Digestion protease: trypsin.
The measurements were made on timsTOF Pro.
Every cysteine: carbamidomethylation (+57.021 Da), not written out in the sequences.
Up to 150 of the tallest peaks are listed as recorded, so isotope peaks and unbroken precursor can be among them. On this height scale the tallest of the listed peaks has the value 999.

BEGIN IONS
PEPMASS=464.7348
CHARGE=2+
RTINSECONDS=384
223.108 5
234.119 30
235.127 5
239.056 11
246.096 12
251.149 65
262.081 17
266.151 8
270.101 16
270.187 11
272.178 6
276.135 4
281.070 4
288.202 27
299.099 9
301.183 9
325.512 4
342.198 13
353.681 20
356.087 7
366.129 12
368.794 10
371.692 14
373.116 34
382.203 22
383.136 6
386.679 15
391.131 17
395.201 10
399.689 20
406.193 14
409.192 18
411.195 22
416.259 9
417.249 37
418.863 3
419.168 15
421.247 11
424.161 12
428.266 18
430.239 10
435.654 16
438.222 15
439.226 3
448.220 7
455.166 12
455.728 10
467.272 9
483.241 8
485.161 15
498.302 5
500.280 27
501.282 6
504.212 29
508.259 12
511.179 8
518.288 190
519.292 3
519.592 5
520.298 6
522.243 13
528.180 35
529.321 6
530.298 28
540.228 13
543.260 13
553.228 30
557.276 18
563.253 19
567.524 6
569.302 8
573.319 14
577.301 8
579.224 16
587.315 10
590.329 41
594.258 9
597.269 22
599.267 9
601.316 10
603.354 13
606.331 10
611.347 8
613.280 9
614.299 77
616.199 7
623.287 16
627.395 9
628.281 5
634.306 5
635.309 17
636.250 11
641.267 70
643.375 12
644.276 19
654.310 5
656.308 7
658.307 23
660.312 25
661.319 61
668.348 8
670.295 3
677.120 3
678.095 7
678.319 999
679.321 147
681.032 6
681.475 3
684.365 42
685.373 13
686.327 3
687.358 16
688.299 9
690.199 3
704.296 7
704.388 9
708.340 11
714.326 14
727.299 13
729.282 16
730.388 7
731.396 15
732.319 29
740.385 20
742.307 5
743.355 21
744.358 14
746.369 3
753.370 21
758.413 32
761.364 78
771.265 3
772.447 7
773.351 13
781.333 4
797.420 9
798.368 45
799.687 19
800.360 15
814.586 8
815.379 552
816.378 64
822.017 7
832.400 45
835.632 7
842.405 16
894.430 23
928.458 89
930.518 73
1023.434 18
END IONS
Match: IHCTELR
Estimated confidence: 98%
Competing matches: none
Chemical formula: C38H65N13O12S
Theoretical neutral mass: 927.4596 Da
Share of listed intensity explained: 53%
Peak labels:
251.149: b2
288.202: y2
455.728: p-H2O²⁺
500.280: y4-H2O
501.282: y4-H2O+i
504.212: int(CTEL)
518.288: y4
519.292: y4+i
641.267: b5
660.312: y5-H2O
678.319: y5
679.321: y5+i
815.379: y6
816.378: y6+i
928.458: p